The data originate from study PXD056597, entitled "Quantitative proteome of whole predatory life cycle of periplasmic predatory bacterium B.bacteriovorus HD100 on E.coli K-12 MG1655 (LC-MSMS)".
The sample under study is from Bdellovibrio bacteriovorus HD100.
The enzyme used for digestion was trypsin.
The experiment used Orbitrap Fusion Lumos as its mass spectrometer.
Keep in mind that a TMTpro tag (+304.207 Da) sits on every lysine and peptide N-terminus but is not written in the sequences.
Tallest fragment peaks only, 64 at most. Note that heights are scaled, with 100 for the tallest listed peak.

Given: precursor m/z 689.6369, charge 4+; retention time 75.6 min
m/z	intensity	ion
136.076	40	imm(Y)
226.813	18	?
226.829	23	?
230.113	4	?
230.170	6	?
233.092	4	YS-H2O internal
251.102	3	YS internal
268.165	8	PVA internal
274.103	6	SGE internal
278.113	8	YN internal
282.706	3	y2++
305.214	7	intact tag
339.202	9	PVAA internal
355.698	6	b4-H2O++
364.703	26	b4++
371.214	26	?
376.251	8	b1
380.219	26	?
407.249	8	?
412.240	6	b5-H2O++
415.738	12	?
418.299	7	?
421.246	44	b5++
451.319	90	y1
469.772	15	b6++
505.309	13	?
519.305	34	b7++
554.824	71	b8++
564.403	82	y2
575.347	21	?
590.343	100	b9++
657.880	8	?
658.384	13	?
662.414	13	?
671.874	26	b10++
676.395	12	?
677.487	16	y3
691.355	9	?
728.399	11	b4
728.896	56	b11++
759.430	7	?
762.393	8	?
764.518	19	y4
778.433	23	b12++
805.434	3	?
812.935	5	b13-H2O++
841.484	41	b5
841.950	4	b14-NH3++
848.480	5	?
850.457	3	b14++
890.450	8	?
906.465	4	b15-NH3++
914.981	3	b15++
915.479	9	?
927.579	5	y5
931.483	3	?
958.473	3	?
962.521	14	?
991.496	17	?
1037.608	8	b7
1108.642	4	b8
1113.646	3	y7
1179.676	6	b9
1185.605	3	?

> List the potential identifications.
AHTNLPVAAYNVSGEYSLIK, probability 99%

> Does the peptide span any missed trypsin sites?
None.

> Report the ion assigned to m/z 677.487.
Peak m/z 677.487 -> y3: the last 3 residues (LIK), charge 1+.